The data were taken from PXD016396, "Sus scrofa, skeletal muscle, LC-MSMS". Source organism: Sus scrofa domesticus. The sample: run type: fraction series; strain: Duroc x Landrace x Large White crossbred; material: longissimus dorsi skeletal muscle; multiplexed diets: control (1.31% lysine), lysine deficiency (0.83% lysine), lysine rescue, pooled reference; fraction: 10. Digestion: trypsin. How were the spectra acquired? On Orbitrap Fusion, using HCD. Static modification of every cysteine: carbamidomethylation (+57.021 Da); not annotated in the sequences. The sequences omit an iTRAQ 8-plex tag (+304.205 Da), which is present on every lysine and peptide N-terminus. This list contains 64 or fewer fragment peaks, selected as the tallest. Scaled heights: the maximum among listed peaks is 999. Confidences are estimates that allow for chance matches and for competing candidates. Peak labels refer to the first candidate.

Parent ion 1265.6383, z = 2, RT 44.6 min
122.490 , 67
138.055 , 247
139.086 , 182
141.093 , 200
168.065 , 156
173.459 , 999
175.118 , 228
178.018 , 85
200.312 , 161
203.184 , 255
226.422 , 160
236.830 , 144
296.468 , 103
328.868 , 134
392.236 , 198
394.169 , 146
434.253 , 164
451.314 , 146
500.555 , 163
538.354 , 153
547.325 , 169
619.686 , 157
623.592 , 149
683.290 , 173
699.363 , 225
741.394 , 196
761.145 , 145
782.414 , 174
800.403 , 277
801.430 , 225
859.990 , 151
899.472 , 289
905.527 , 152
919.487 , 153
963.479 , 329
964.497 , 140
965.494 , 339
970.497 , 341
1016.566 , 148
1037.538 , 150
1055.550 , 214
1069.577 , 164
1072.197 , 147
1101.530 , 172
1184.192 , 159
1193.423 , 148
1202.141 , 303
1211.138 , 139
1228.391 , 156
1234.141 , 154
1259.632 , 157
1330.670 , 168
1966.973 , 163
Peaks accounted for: b7 at 970.497, b6 at 899.472, b5 at 800.403, y1 at 175.118, b4 at 699.363, b1 at 392.236, y8-CH4SO at 741.394, y12 at 1101.530, b10 at 1330.670, b8 at 1069.577, y12-CH4SO at 1037.538
Sequences that fit:
1. SGSYTVAVM(ox)NVGAPAAGM(ox)NAAVR 90%
Elemental formula: C99[13C]7H176N31[15N]O35S2
Precursor error: -0.1 ppm
Explained intensity: 23%
Bond coverage: 9 of 22
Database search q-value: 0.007
Order not fixed by the main ion series: G2-Y4, M9-N10, G12-V22